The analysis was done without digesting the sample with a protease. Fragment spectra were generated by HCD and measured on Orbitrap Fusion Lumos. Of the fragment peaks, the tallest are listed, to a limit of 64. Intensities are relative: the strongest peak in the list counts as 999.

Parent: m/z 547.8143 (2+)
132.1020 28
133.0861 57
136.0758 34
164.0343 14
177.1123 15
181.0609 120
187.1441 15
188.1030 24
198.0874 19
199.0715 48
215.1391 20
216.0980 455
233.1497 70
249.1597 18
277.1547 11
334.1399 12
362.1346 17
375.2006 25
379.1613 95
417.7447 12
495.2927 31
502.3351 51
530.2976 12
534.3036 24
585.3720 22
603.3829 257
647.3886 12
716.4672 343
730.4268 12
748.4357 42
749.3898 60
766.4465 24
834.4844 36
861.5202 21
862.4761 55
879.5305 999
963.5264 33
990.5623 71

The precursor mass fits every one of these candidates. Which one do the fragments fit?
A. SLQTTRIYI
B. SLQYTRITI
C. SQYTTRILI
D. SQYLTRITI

Select D (SQYLTRITI).

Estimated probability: 0.99
What each peak is: [(132.1020, "y1"), (136.0758, "imm. Y"), (188.1030, "a2"), (198.0874, "b2-H2O"), (199.0715, "b2-NH3"), (215.1391, "y2-H2O"), (216.0980, "b2"), (233.1497, "y2"), (249.1597, "int YL-CO"), (277.1547, "int YL"), (362.1346, "b3-NH3"), (375.2006, "b6^2"), (379.1613, "b3"), (495.2927, "y8-H2O^2"), (502.3351, "y4"), (534.3036, "int YLTR"), (585.3720, "y5-H2O"), (603.3829, "y5"), (716.4672, "y6"), (749.3898, "b6"), (834.4844, "a7"), (861.5202, "y7-H2O"), (862.4761, "b7"), (879.5305, "y7"), (963.5264, "b8"), (990.5623, "y8-NH3")]